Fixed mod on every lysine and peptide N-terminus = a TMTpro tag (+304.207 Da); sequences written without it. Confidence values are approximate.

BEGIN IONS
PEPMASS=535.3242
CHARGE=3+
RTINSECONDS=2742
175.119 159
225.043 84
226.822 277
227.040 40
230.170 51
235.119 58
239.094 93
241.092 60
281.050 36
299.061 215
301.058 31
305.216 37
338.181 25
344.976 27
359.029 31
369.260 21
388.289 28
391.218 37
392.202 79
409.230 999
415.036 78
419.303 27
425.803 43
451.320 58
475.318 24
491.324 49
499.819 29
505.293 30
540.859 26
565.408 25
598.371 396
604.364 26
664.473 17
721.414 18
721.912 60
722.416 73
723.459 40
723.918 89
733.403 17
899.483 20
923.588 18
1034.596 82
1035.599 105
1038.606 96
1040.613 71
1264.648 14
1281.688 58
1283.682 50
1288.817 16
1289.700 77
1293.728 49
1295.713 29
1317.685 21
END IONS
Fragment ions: y3 (409.230) | b5 2+ (598.371) | y1 (175.119) | y3-NH3 (392.202) | int. PH (235.119) | b3 2+ (491.324) | b2 2+ (425.803) | tag ion (305.216) | y3-H2O (391.218) | b4 2+ (540.859) | b1 2+ (369.260)
Likeliest peptide: KLMVDPHR (0.98)
PTMs: only the fixed ones
Calculated monoisotopic mass: 1602.9525 Da
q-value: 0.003
From protein: ADP-heptose synthase (rfaE, Q6MPW9)
Location: 194-201
Organism: Bdellovibrio bacteriovorus

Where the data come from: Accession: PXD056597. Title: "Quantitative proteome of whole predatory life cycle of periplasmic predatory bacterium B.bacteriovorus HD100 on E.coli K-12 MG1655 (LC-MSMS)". Sample origin: Bdellovibrio bacteriovorus HD100. Sample conditions: strain: HD100 and K-12 MG1655; material: cell pellet; genotype: wild type; medium: Ca/HEPES buffer. The proteins had been digested by trypsin. The instrument in this experiment was Orbitrap Fusion Lumos.